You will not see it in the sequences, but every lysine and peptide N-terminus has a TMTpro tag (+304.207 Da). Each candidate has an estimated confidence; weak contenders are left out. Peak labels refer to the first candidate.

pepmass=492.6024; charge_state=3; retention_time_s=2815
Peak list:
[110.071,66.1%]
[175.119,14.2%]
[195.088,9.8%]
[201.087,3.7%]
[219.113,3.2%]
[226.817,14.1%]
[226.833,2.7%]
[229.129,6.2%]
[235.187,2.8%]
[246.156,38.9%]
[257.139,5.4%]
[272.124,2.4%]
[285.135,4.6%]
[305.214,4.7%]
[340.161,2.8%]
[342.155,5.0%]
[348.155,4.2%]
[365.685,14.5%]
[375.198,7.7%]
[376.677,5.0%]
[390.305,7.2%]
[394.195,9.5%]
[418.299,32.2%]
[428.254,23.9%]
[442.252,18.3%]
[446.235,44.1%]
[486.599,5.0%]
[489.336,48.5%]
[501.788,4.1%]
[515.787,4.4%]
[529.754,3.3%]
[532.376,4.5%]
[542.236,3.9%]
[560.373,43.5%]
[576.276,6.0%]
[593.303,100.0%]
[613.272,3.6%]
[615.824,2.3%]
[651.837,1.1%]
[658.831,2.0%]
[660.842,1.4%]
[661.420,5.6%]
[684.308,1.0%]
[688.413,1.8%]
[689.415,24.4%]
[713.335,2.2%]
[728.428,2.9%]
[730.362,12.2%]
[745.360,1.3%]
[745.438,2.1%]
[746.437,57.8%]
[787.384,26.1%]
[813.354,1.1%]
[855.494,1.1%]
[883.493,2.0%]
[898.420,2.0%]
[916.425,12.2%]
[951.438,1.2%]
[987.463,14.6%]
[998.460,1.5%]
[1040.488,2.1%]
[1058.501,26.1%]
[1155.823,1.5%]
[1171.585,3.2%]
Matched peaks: 175.12 (y1 +R), 246.16 (y2 +A), 375.20 (y3 +E), 446.24 (y4 +A), 593.30 (y5 +F), 730.36 (y6 +H), 365.69 (y6++), 787.38 (y7 +G), 394.20 (y7++), 916.43 (y8 +E), 987.46 (y9 +A), 1058.50 (y10 +A), 529.75 (y10++), 418.30 (b1 +L), 489.34 (b2 +A), 560.37 (b3 +A), 689.42 (b4 +E), 746.44 (b5 +G), 883.49 (b6 +H), 442.25 (b6++), 515.79 (b7++ +F), 615.82 (b9++ +AE), 229.13 (y2-NH3), 576.28 (y5-NH3), 713.34 (y6-NH3), 898.42 (y8-H2O), 1040.49 (y10-H2O), 728.43 (b5-H2O), 390.31 (a1), 532.38 (a3), 661.42 (a4), 855.49 (a6), 486.60 (p-H2O+++), 195.09 (int(GH)), 201.09 (int(AE)), 219.11 (int(FA)), 257.14 (int(HF-CO)), 272.12 (int(AAE)), 285.14 (int(HF)), 342.16 (int(GHF)), 348.16 (int(FAE)), 110.07 (immonium H), 305.21 (tag ion)
Sequences that fit: {"LAAEGHFAEAR": "99%"}
Modified residues: only the fixed ones | Molecular formula: C59[13C]7H103N17[15N]2O19 | Calculated monoisotopic mass: 1474.7853 Da

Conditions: The proteins underwent trypsin digestion. Acquired on Orbitrap Fusion Lumos.